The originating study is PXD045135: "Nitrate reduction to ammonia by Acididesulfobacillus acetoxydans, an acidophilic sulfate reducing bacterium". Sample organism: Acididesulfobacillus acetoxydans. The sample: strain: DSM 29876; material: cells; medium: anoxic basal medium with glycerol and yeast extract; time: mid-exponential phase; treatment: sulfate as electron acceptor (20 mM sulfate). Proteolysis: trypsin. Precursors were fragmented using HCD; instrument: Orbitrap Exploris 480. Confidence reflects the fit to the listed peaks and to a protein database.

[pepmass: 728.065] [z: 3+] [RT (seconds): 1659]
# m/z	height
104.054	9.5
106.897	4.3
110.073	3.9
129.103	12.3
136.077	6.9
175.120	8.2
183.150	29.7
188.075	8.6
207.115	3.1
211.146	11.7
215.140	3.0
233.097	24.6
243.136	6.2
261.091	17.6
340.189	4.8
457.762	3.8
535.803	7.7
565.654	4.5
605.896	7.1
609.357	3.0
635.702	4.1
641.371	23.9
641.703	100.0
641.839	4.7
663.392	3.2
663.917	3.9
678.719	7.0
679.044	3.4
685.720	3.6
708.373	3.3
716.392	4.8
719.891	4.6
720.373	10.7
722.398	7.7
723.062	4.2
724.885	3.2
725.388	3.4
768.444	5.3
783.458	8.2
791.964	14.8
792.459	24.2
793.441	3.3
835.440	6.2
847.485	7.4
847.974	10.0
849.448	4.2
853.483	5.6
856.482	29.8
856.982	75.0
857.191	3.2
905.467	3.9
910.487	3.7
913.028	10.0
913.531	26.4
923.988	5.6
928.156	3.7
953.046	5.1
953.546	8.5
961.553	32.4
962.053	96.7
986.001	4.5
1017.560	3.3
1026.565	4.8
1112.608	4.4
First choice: MEPIEQEDLVKLNQAIRR
How sure: 0.90
Next best: n/a
Formula: C93H160N28O30S
Calculated mass: 2181.1576 Da
Source protein: 1-deoxy-D-xylulose-5-phosphate synthase (DEACI_0479, A0A8S0WIC9)
Organism: Acididesulfobacillus acetoxydans
Measured neutral mass: 2181.173 Da
Stretches of unproven order: M1-E2, Q6-D8, L9-R17
Explained peaks:
ion	m/z
y(16)^2	961.553
y(14)^2	856.482
a(2)	233.097
y(13)^2 M+1	792.459
y(16)^3	641.371
b(2)	261.091
y(13)^2	791.964
y(14)-17^2	847.974
y(15)^2	913.028
Imm-M	104.054
y(16)-17^2 M+1	953.546
y(13)-17^2	783.458
y(1)	175.120
p-17^3	722.398
y(14)-18^2	847.485
y(10)^2	605.896
y(16)-17^2	953.046
internal EPI	340.189
y(17)-17^2	1017.560